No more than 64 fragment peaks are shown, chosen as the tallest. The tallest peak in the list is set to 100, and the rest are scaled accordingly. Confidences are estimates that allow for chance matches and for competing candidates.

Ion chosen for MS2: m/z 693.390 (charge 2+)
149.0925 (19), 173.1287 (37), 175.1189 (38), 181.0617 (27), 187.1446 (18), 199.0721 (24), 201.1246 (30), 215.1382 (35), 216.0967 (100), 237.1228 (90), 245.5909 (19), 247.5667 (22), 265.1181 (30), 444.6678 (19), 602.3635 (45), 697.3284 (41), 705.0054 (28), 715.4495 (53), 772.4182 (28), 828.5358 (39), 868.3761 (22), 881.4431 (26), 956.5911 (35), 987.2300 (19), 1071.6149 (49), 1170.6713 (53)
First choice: SQVDQLLNISLR (0.99)
PTMs: none; Chemical formula: C59H104N18O20; Calculated monoisotopic mass: 1384.7674 Da; Explained intensity: 56%; Source protein: Zinc finger protein 106 (ZNF106, Q9H2Y7); Observed mass: 1384.765 Da; Residues the ladder does not order: S1-Q2, N8-L11
Assigned peaks: 173.1287 is IS-CO internal | 175.1189 is y1 | 199.0721 is b2-NH3 | 201.1246 is IS internal | 216.0967 is b2 | 602.3635 is y5 | 715.4495 is y6 | 828.5358 is y7 | 881.4431 is b8-NH3 | 956.5911 is y8 | 1071.6149 is y9 | 1170.6713 is y10

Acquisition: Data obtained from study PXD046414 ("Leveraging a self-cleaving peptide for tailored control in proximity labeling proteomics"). Sample organism: Homo sapiens. Sample details: material: cells; extract: streptavidin pull-down of biotinylated proteins. The proteins had been digested by trypsin. The mass spectrometer was Q Exactive HF. Charge deconvolution was applied to those fragments whose charge was readable.